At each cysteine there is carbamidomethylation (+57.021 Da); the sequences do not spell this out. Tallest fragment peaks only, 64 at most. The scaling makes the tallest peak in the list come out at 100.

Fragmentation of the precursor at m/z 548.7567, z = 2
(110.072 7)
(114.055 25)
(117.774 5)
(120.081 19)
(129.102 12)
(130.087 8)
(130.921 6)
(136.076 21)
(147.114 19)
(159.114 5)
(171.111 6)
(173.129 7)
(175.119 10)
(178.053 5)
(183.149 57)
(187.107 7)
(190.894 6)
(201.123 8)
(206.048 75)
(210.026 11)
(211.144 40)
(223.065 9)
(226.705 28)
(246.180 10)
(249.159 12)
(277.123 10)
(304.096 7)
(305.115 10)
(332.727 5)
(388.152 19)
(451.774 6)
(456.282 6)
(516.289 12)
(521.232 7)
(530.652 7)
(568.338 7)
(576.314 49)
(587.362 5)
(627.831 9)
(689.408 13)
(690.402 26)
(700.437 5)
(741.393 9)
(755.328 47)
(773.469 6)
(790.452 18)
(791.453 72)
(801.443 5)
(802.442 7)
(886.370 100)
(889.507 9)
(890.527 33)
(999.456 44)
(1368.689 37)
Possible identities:
  PLMSFWCR (prob. 98%)
Modifications: only the fixed ones
Calculated monoisotopic mass: 1095.4994 Da
Intensity explained: 32%
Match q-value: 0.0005
Protein match: Inner nuclear membrane protein Man1 (LEMD3, Q9Y2U8)
Location: 616-623
Species: Homo sapiens
Precursor neutral mass: 1095.499 Da
Peak labels: Imm-F 120.081, y1+ 175.119, a2+ 183.149, b2+ 211.144, y3+ 521.232, y5+ 755.328, y6+ 886.370, y7+ 999.456

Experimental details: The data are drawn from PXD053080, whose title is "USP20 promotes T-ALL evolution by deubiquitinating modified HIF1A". Biological source: Homo sapiens. The sample: material: cell lysate immunoprecipitate; genotype: USP20-Flag overexpression; treatment: anti-Flag (USP20-Flag) pull-down. Digest: trypsin. Data were collected on Orbitrap Exploris 480. Peaks come from MaxQuant's processed lists, in which most multiply charged fragments are given as 1+.